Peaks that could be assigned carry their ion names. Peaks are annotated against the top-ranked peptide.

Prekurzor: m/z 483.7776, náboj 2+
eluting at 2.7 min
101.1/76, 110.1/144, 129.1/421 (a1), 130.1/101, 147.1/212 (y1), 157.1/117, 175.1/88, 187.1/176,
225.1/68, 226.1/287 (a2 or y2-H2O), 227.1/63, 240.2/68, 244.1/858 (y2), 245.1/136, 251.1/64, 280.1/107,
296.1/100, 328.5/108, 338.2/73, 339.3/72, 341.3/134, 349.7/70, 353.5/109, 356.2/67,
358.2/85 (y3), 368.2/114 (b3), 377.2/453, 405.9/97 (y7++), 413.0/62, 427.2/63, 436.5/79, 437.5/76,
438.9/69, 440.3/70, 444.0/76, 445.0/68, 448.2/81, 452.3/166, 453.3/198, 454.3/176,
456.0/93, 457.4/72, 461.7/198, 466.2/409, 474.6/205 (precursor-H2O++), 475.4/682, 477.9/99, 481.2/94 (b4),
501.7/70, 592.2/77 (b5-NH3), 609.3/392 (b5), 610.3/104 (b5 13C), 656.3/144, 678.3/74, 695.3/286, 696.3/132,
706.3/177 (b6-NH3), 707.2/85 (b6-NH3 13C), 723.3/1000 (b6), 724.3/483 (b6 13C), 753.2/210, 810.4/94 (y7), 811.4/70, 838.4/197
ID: RPNIQNPK
How sure: 99%
Next best: none found
Formula: C41H71N15O12
Share of listed intensity explained: 43%
Cleavages seen: 6 of 7
Protein match: Voltage-dependent calcium channel subunit alpha-2/delta-1 (CACNA2D1, P54289)
Protein positions: 545-552
Protein's organism: Homo sapiens

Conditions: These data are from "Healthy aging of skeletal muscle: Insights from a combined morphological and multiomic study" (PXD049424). The sample originates from Homo sapiens. The sample: material: skeletal muscle biopsy; clinical group: healthy (no neuromuscular disorder); extract: whole tissue protein lysate, tryptic digest. The digesting enzyme was trypsin. The fragmentation method was HCD, and the measurements were made on Orbitrap Fusion Lumos. MS2 resolution: low (0.5 m/z tolerance).